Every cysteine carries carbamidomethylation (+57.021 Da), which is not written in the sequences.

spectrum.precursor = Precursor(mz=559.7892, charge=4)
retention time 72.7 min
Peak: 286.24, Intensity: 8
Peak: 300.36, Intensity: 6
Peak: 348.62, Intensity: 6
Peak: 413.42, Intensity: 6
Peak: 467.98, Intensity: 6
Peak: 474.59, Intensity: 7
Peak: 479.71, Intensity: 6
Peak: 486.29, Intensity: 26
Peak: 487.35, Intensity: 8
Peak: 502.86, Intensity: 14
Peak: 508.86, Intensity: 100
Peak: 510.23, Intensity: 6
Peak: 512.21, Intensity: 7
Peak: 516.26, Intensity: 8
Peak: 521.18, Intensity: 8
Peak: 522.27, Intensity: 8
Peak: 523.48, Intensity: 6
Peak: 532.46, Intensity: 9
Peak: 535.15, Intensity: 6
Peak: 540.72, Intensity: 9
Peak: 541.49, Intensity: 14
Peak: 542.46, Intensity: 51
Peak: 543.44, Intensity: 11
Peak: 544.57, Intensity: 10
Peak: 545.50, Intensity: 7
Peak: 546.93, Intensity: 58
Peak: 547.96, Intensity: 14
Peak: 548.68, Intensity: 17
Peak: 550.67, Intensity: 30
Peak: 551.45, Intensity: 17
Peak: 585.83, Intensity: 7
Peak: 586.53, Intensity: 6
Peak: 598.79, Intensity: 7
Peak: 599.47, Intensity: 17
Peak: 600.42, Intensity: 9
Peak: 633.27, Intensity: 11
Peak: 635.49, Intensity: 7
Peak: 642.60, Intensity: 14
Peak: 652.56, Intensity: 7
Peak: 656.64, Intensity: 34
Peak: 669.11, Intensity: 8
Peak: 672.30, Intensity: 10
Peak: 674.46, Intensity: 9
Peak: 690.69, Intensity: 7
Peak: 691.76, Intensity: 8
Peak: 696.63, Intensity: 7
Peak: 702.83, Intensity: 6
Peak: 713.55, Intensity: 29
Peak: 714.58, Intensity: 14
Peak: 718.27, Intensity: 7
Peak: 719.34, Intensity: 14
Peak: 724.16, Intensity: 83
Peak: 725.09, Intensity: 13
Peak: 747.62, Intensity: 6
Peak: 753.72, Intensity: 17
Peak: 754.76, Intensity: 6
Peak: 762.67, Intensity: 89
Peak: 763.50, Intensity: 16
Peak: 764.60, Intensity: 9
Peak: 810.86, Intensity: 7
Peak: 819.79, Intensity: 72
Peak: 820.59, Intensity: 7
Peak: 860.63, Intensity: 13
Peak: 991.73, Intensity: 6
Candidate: SKGNVINPDDIVQSHGADTLR, secure
Modified residues: none; Calculated mass: 2235.1244 Da; Bonds covered: 5 of 20; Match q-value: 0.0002; Order not fixed by the main ion series: S1-V5, P8-D9, D10-I11, V12-R21
Peak assignments: 542.46: y10++; 656.64: y12++; 762.67: y14++; 508.86: y14+++; 819.79: y15++; 546.93: y15+++; 486.29: b5; 599.47: b6; 300.36: b6++; 713.55: b7; 487.35: b5 isotope; 714.58: b7 isotope

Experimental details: Origin (species): Staphylococcus aureus subsp. aureus str. Newman. Digestion was done with trypsin. Fragmentation was carried out by CID. Fragments were measured at unit resolution, so match them within 0.5 m/z.